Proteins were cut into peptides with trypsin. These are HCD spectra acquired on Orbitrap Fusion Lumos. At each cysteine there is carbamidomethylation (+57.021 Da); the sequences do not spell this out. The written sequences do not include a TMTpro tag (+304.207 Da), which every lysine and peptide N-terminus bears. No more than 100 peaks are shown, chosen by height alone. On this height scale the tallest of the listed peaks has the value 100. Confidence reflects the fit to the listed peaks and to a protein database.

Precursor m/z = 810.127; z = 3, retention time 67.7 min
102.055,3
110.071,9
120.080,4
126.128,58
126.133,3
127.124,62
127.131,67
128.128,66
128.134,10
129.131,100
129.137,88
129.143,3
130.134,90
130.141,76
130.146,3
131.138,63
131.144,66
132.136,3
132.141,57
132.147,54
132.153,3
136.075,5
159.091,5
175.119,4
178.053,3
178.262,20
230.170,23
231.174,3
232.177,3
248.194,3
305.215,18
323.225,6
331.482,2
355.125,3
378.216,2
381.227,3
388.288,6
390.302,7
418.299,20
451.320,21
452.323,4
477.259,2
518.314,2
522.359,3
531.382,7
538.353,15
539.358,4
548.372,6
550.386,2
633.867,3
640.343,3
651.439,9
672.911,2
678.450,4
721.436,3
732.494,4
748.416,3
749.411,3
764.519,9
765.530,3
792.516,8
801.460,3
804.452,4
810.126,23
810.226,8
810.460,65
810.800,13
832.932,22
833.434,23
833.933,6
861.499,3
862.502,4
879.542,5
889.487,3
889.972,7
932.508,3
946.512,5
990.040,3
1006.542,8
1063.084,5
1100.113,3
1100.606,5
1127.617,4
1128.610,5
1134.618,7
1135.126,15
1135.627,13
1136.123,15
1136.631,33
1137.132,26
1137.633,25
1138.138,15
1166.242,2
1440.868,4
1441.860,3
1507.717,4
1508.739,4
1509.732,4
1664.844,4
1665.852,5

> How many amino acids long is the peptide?
It contains 15 residues.

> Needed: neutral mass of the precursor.
From (m/z − 1.00728) × 3 we get 2427.359 Da.

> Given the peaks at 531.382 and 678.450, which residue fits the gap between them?
Taking the difference yields 147.068, in agreement with phenylalanine (F), residue mass 147.068.

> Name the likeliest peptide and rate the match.
1) ILFSNREEQQDILSK	confident

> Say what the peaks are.
102.06 -> imm E, 120.08 -> imm F, 126.13 -> tag reporter, 126.13 -> tag reporter, 127.12 -> tag reporter, 127.13 -> tag reporter, 128.13 -> tag reporter, 128.13 -> tag reporter, 129.13 -> tag reporter, 129.14 -> tag reporter, 129.14 -> tag reporter, 130.13 -> tag reporter, 130.14 -> tag reporter, 130.15 -> tag reporter, 131.14 -> tag reporter, 131.14 -> tag reporter, 132.14 -> tag reporter, 132.14 -> tag reporter, 132.15 -> tag reporter, 132.15 -> tag reporter, 305.22 -> whole tag, 390.30 -> a1, 418.30 -> b1, 451.32 -> y1, 452.32 -> y1 13C, 518.31 -> b6++, 531.38 -> b2, 538.35 -> y2, 539.36 -> y2 13C, 651.44 -> y3, 678.45 -> b3, 764.52 -> y4, 804.45 -> precursor-NH3+++, 810.13 -> precursor+++, 810.46 -> precursor+++ 13C, 810.80 -> precursor+++ 13C2, 832.93 -> b11++, 833.43 -> b11++ 13C, 833.93 -> b11++ 13C2, 862.50 -> b5-NH3, 1664.84 -> b11, 1665.85 -> b11 13C

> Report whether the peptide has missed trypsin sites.
Yes: after R6 (1 in all).

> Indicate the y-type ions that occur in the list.
y1, y2, y3 and y4.